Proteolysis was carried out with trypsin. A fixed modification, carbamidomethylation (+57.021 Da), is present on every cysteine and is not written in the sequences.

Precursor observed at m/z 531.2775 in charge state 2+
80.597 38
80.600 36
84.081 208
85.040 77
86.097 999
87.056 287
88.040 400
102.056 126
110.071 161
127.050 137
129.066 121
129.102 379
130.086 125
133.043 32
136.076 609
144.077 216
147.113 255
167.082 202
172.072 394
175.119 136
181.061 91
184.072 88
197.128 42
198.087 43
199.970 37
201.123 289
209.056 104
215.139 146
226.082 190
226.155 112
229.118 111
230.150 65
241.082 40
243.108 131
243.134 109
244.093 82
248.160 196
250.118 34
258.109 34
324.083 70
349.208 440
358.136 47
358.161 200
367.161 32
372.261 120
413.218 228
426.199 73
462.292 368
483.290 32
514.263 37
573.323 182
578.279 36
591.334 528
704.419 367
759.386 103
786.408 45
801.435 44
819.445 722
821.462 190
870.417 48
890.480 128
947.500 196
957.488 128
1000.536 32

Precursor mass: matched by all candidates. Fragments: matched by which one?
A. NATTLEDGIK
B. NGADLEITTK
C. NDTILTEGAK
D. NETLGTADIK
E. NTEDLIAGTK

NGADLEITTK, listed as B. The b and y ions that match come to 2 for A, 12 for B, 2 for C, 3 for D and 3 for E.

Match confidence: very high, 99%
Peak annotations: 147.113 [y1]; 248.160 [y2]; 349.208 [y3]; 462.292 [y4]; 591.334 [y5]; 704.419 [y6]; 819.445 [y7]; 890.480 [y8]; 947.500 [y9]; 172.072 [b2]; 243.108 [b3]; 358.136 [b4]; 129.102 [y1-H2O]; 130.086 [y1-NH3]; 230.150 [y2-H2O]; 573.323 [y5-H2O]; 801.435 [y7-H2O]; 226.082 [b3-NH3]; 87.056 [a1]; 144.077 [a2]; 129.066 [GA internal]; 197.128 [IT-H2O internal]; 201.123 [DL-CO internal]; 215.139 [IT internal]; 229.118 [DL internal]; 243.134 [LE internal]; 244.093 [GAD internal]; 358.161 [DLE internal]; 84.081 [Imm-K-NH3]; 86.097 [Imm-L/I]; 88.040 [Imm-D]; 102.056 [Imm-E]